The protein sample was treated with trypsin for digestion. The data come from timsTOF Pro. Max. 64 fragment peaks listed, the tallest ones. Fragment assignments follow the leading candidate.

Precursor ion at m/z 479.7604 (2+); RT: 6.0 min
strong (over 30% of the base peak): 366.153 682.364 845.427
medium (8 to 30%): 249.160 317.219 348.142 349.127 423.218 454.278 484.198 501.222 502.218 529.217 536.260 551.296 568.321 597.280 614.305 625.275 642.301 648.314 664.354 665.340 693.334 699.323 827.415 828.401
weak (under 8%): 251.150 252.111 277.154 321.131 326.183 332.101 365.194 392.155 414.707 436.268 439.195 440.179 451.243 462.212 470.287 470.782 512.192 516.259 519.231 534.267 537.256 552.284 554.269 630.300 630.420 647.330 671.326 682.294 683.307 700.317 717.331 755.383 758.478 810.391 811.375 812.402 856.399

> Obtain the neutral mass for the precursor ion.
957.506 Da, calculated as (m/z − 1.00728) × 2.

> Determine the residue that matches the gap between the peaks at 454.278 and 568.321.
A difference of 114.043 is observed; it matches asparagine (N), residue mass 114.043.

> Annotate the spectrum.
317.22: y3 | 454.28: y4 | 568.32: y5 | 682.36: y6 | 845.43: y7 | 423.22: y7++ | 277.15: b2 | 642.30: b5 | 755.38: b6 | 812.40: b7 | 436.27: y4-H2O | 551.30: y5-NH3 | 665.34: y6-NH3 | 828.40: y7-NH3 | 414.71: y7-NH3++ | 625.28: b5-NH3 | 249.16: a2 | 614.31: a5 | 251.15: int(HL) | 252.11: int(NH) | 365.19: int(NHL) | 366.15: int(NNH) | 392.16: int(YNN) | 529.22: int(YNNH)

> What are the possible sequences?
LYNNHLGK
Conf.: 99%
Other contenders: n/a